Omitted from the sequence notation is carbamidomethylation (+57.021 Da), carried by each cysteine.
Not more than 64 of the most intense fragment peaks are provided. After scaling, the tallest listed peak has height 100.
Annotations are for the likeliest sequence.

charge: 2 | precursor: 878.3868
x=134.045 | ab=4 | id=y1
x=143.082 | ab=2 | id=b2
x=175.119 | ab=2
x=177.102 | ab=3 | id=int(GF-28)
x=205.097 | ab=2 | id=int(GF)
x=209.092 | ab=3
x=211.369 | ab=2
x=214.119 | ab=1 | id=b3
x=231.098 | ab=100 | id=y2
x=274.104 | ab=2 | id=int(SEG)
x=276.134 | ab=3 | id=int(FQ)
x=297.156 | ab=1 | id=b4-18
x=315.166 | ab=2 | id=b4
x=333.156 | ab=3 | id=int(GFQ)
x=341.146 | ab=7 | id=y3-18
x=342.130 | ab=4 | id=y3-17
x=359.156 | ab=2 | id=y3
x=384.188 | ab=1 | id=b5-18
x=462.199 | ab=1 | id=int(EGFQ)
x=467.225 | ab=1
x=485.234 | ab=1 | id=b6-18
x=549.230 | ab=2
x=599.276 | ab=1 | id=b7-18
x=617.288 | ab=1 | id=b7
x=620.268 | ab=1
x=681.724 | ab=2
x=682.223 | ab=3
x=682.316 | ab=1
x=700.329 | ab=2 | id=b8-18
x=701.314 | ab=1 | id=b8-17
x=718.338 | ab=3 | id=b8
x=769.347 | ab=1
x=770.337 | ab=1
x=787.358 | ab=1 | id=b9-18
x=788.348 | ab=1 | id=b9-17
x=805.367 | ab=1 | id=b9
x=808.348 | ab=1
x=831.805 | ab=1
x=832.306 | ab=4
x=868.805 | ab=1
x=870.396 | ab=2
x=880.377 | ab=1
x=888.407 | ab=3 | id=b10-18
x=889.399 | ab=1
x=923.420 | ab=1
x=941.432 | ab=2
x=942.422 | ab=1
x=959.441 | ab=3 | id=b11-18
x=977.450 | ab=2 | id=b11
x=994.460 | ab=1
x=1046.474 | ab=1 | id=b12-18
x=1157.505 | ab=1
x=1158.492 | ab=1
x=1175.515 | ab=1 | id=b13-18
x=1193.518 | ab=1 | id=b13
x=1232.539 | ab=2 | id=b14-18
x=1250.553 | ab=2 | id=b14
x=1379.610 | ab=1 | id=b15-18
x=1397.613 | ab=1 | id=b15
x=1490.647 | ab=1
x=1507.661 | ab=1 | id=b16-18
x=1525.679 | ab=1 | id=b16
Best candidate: AAATSTNTSTASEGFQPD (prob. 99%)
Mods: none
Mass error: -0.3 ppm
Bond coverage: 12 of 17
Source protein: RNA-binding protein (slr0193, Q55765)
Precursor neutral mass: 1754.759 Da
Peptide ends: one end was not made by the enzyme
Residues whose order the peaks leave open: S5-N7, T10-A11, S12-E13

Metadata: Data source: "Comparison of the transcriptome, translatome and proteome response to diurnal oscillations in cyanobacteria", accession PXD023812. The sample was obtained from Synechocystis sp. PCC 6803 substr. GT-I. The sample: strain: PCC 6803 substrain GT-I; material: cells; medium: BG-11; setting: turbidostat photobioreactor, artificial day-night light regime, 7% CO2. Protease: trypsin. Acquired on Q Exactive HF with HCD.